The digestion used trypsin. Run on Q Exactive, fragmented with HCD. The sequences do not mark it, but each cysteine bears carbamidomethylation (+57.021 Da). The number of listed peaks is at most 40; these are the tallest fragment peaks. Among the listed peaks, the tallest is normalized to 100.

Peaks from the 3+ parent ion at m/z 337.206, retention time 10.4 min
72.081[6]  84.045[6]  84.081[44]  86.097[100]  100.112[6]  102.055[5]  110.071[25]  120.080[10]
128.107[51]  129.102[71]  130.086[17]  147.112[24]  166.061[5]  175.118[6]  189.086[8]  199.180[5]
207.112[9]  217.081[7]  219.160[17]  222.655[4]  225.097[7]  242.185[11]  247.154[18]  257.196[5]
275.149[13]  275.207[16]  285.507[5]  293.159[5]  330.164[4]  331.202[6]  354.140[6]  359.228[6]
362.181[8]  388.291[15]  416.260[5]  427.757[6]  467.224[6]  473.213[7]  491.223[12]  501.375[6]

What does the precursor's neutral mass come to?
A neutral mass of 1008.596 Da follows from (m/z − 1.00728) × 3.

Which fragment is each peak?
84.05 immonium E-H2O, 84.08 immonium K-NH3, 86.10 immonium L/I, 102.06 immonium E, 110.07 immonium H, 128.11 a1, 129.10 y1-H2O, 130.09 y1-NH3, 147.11 y1, 189.09 int SE-CO, 217.08 int SE, 225.10 int HS, 242.19 int LK, 257.20 y2-H2O, 275.15 b2-H2O, 275.21 y2, 285.51 y7³⁺, 293.16 b2, 330.16 int SEI, 331.20 parent-H2O³⁺, 354.14 int HSE, 359.23 y6²⁺, 362.18 b3-H2O, 388.29 y3, 427.76 y7²⁺, 467.22 int HSEI, 491.22 b4-H2O, 501.38 y4

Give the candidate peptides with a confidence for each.
(ac)-IHSEILKK 0.90